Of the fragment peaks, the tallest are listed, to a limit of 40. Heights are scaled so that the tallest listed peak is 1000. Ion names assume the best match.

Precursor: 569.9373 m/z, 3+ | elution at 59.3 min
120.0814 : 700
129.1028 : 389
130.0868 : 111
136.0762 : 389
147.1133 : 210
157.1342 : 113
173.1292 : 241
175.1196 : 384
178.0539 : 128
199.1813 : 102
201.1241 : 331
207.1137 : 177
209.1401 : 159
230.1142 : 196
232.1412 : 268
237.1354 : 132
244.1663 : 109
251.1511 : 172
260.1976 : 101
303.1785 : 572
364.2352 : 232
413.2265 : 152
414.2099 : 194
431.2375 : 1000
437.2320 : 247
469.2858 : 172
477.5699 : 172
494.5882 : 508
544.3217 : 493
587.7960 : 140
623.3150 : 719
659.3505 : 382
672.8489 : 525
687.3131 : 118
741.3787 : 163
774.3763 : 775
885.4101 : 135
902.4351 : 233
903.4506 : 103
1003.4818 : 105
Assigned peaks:
431.2375  y4
774.3763  y7
120.0814  F immonium
303.1785  y3
544.3217  y5
175.1196  y1
659.3505  y6
201.1241  b2
232.1412  y2
173.1292  a2
902.4351  y8
230.1142  int. TQ
414.2099  y4-NH3
413.2265  y4-H2O
885.4101  y8-NH3
687.3131  b7-H2O
1003.4818  y9
Plausible peptides:
1) LSDGQGFTQDDIQAGR (prob. 99%)
Modified residues: none
Elemental formula: C70H110N22O28
Monoisotopic mass: 1706.7860 Da
Precursor error: +2.4 ppm
Measured neutral mass: 1706.790 Da
Stretches of unproven order: L1-S2, D3-F7

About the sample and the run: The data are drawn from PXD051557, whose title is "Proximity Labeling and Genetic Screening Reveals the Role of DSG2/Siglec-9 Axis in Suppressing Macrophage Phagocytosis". This one is from Homo sapiens. Conditions of this sample: strain: A375 melanoma cell line; material: cells; extract: streptavidin enrichment of biotinylated proteins. The digestion used trypsin. Fragmentation by HCD; spectra measured on Q Exactive.